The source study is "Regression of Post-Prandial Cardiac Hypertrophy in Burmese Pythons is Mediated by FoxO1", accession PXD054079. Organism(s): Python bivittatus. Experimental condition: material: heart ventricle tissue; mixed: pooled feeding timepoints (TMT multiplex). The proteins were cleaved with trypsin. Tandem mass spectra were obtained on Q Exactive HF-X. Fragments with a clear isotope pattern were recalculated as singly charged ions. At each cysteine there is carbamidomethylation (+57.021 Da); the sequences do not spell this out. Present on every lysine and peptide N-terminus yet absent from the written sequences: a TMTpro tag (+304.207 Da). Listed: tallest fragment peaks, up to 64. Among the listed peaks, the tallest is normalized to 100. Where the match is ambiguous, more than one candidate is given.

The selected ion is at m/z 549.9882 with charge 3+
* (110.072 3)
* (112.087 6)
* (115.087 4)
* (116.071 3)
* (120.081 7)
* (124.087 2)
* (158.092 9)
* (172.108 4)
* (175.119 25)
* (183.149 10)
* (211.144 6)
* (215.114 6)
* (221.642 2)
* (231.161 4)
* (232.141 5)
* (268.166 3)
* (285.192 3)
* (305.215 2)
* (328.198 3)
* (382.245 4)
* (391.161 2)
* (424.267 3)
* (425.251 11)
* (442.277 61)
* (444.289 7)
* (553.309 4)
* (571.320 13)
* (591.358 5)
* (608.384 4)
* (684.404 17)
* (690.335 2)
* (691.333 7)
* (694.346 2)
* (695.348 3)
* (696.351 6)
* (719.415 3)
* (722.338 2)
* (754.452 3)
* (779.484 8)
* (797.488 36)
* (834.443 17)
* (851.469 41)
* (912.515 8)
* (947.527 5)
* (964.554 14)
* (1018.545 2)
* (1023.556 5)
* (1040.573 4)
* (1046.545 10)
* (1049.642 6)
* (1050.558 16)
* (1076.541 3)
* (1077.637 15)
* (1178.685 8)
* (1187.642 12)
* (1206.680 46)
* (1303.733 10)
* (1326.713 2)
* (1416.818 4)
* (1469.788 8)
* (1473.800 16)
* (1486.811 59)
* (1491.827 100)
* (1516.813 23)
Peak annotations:
  175.119 y1 +R
  232.141 y2 +G
  442.277 y4 +PL
  221.642 y4^2
  571.320 y5 +E
  684.404 y6 +L
  797.488 y7 +L
  912.515 y8 +D
  1040.573 y9 +Q
  1187.642 y10 +F
  231.161 b1^2 +R
  608.384 b2 +F
  851.469 b4 +QD
  964.554 b5 +L
  1077.637 b6 +L
  1206.680 b7 +E
  1303.733 b8 +P
  1416.818 b9 +L
  158.092 y1-NH3
  215.114 y2-NH3
  328.198 y3-NH3
  424.267 y4-H2O
  425.251 y4-NH3
  553.309 y5-H2O
  779.484 y7-H2O
  1023.556 y9-NH3
  591.358 b2-NH3
  719.415 b3-NH3
  834.443 b4-NH3
  947.527 b5-NH3
  1049.642 a6
  1178.685 a7
  183.149 int(PL-CO)
  211.144 int(PL)
  268.166 int(PLG)
  391.161 int(FQD)
  112.087 R-NH3 immonium
  120.081 F immonium
  305.215 whole tag
Likeliest peptide: RFQDLLEPLGR, probability 99%
Error: -0.1 ppm
Intensity explained: 60%
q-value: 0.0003
Source protein: Spectrin beta chain, erythrocytic-like (LOC103067093, A0A9F2WA83)
Organism: Python bivittatus
Neutral mass: 1646.943 Da
Residues whose order the peaks leave open: none